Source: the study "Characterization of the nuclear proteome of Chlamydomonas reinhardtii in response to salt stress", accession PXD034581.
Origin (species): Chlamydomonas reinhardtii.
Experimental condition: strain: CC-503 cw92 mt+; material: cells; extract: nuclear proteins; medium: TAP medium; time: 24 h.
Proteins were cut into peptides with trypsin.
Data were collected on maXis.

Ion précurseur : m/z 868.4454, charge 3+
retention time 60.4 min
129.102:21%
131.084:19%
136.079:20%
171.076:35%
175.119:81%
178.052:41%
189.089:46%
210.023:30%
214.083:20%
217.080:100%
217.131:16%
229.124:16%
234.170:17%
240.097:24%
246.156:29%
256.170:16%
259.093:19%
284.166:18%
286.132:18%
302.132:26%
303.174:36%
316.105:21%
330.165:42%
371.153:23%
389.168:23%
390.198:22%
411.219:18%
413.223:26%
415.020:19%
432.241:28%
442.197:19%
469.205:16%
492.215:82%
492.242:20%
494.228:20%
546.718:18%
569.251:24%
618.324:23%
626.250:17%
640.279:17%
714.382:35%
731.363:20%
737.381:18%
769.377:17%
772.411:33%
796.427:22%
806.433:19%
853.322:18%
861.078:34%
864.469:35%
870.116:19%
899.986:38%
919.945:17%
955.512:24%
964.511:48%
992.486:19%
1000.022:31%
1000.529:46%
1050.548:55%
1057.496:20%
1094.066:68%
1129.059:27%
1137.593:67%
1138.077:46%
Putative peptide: SELSSTAEALAAEQARVEKLSEQR
Assignment confidence: probable, 90%
Other contenders: nothing close
Modifications: none
Explained intensity: 43%
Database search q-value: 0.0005
Source protein: Uncharacterized protein (CHLRE_06g259100v5, A0A2K3DMK6)
Residues: 905-928
Protein's organism: Chlamydomonas reinhardtii
Peaks accounted for: 175.119 = y1; 189.089 = a2; 217.080 = b2; 302.132 = int TAE; 303.174 = y2; 330.165 = b3; 389.168 = int STAE; 772.411 = y13++; 864.469 = y15++; 899.986 = y16++; 955.512 = y17-H2O++; 964.511 = y17++; 1000.022 = y18++; 1000.529 = y18++ iso1; 1050.548 = y19++; 1094.066 = y20++; 1129.059 = y21-NH3++; 1137.593 = y21++